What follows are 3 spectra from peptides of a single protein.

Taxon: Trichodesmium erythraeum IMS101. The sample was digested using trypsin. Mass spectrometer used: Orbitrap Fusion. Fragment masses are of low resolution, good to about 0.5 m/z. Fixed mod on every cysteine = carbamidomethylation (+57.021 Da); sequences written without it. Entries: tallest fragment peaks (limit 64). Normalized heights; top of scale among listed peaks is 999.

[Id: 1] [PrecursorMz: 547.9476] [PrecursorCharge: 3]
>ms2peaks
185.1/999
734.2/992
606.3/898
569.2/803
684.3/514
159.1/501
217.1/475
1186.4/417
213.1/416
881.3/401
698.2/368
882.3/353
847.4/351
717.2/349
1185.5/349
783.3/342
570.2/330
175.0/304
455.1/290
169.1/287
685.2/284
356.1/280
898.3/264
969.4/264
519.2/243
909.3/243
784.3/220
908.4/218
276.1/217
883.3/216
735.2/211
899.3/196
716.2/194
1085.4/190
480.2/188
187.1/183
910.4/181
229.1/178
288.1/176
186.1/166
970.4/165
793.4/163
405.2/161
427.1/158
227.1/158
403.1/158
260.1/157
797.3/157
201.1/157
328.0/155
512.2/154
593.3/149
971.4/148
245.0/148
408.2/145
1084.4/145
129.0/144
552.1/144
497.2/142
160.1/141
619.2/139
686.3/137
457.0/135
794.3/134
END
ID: VIIMTDADVDGSHIR - confident
Annotated peaks: 175.0 is y1, 185.1 is a2, 213.1 is b2, 288.1 is y2, 408.2 is y3-NH3, 512.2 is y4, 569.2 is y5, 570.2 is y5 13C, 593.3 is y11²⁺, 684.3 is y6, 685.2 is y6 13C, 734.2 is b14²⁺, 783.3 is y7, 784.3 is y7 13C, 898.3 is y8, 969.4 is y9, 970.4 is y9 13C, 1084.4 is y10, 1185.5 is y11

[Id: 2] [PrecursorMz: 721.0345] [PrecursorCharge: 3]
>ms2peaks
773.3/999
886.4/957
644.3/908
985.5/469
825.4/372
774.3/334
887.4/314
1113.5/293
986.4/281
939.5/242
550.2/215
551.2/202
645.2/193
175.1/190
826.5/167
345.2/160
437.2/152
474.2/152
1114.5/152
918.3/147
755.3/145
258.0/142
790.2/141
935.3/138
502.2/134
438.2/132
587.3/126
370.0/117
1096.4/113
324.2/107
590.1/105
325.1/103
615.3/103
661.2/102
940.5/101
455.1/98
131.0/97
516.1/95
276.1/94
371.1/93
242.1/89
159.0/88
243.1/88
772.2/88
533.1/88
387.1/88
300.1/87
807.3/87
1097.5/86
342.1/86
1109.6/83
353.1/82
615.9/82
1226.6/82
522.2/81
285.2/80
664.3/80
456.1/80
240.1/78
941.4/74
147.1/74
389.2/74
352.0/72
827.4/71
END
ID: ASNNYGAEQIQVLEGLEAVR - confident
Annotated peaks: 131.0 is a2, 159.0 is b2, 175.1 is y1, 345.2 is y3, 370.0 is b4-NH3, 387.1 is b4, 474.2 is y4, 533.1 is b5-NH3, 550.2 is b5, 587.3 is y5, 590.1 is b6-NH3, 644.3 is y6, 645.2 is y6 13C, 661.2 is b7-NH3, 755.3 is y7-H2O, 773.3 is y7, 774.3 is y7 13C, 790.2 is b8-NH3, 807.3 is b8, 886.4 is y8, 887.4 is y8 13C, 918.3 is b9-NH3, 935.3 is b9, 985.5 is y9, 986.4 is y9 13C, 1113.5 is y10, 1114.5 is y10 13C, 1226.6 is y11

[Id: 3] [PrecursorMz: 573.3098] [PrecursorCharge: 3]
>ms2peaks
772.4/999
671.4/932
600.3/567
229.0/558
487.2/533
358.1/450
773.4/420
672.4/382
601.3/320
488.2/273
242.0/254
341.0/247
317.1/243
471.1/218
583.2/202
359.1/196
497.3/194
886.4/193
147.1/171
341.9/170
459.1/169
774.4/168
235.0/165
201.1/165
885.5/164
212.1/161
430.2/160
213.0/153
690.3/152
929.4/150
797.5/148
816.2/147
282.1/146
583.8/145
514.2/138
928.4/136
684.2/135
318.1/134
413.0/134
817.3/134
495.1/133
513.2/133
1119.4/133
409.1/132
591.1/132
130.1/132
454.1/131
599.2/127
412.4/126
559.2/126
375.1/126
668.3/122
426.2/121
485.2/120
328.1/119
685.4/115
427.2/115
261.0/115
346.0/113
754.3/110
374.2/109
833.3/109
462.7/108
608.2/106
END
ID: NNEIQSM(ox)ITALGLGIK - confident
Annotated peaks: 147.1 is y1, 201.1 is a2, 229.0 is b2, 317.1 is y3, 341.0 is b3-NH3, 358.1 is b3, 430.2 is y4, 454.1 is b4-NH3, 471.1 is b4, 487.2 is y5, 599.2 is b5, 600.3 is y6, 671.4 is y7, 672.4 is y7 13C, 772.4 is y8, 773.4 is y8 13C, 833.3 is b7, 885.5 is y9

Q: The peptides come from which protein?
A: DNA topoisomerase (ATP-hydrolyzing) (Tery_3961, Q10XN8).

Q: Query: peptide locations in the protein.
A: ASNNYGAEQIQVLEGLEAVR (2-21), NNEIQSMITALGLGIK (717-732), VIIMTDADVDGSHIR (746-760).

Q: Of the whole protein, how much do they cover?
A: They account for 51 of the protein's 891 residues (6%).